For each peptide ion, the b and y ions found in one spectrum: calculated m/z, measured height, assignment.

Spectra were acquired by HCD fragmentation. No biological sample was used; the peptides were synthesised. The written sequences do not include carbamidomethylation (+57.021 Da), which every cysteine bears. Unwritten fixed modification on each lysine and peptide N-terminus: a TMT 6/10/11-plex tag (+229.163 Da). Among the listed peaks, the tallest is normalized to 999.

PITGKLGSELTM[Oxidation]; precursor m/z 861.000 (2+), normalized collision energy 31
1454.898 20 "b(10)" / 1341.814 30 "b(9)" / 1281.692 30 "y(10)" / 1212.772 10 "b(8)" / 1180.645 30 "y(9)" /
1125.740 20 "b(7)" / 1068.718 30 "b(6)" / 955.634 40 "b(5)" / 778.477 999 "b(11)(2+)" / 766.365 20 "y(7)" /
727.953 959 "b(10)(2+)" / 671.411 959 "b(9)(2+)" / 606.889 160 "b(8)(2+)" / 598.376 40 "b(4)" / 563.373 120 "b(7)(2+)" /
541.355 140 "b(3)" / 534.863 210 "b(6)(2+)" / 440.307 260 "b(2)" / 380.185 30 "y(3)" / 327.223 10 "b(1)" /
267.101 170 "y(2)" / 166.053 110 "y(1)"

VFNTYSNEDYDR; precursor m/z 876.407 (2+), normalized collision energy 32
1577.696 310 "b(11)" / 1462.669 50 "b(10)" / 1423.576 669 "y(11)" / 1299.605 549 "b(9)" / 1276.508 270 "y(10)" /
1184.578 150 "b(8)" / 1162.465 170 "y(9)" / 1061.417 150 "y(8)" / 1055.536 100 "b(7)" / 941.493 140 "b(6)" /
898.354 140 "y(7)" / 854.461 260 "b(5)" / 811.322 40 "y(6)" / 697.279 50 "y(5)" / 691.398 310 "b(4)" /
590.350 250 "b(3)" / 568.236 270 "y(4)" / 476.307 290 "b(2)" / 453.209 989 "y(3)" / 329.239 759 "b(1)" /
290.146 70 "y(2)" / 175.119 999 "y(1)"

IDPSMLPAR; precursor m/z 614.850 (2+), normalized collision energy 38
1054.580 20 "b(8)" / 886.491 130 "b(6)" / 773.406 180 "b(5)" / 771.418 999 "y(7)" / 674.365 10 "y(6)" /
642.366 70 "b(4)" / 587.333 10 "y(5)" / 458.281 639 "b(2)" / 456.293 20 "y(4)" / 343.254 110 "b(1)" /
343.209 80 "y(3)" / 175.119 190 "y(1)"

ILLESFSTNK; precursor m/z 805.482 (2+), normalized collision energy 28
1267.710 270 "y(9)" / 1154.625 210 "y(8)" / 1041.541 250 "y(7)" / 1019.597 50 "b(7)" / 932.565 100 "b(6)" /
912.499 380 "y(6)" / 825.467 220 "y(5)" / 785.497 220 "b(5)" / 698.465 509 "b(4)" / 678.398 310 "y(4)" /
591.366 180 "y(3)" / 569.422 480 "b(3)" / 490.319 170 "y(2)" / 456.338 699 "b(2)" / 376.276 240 "y(1)" /
343.254 999 "b(1)"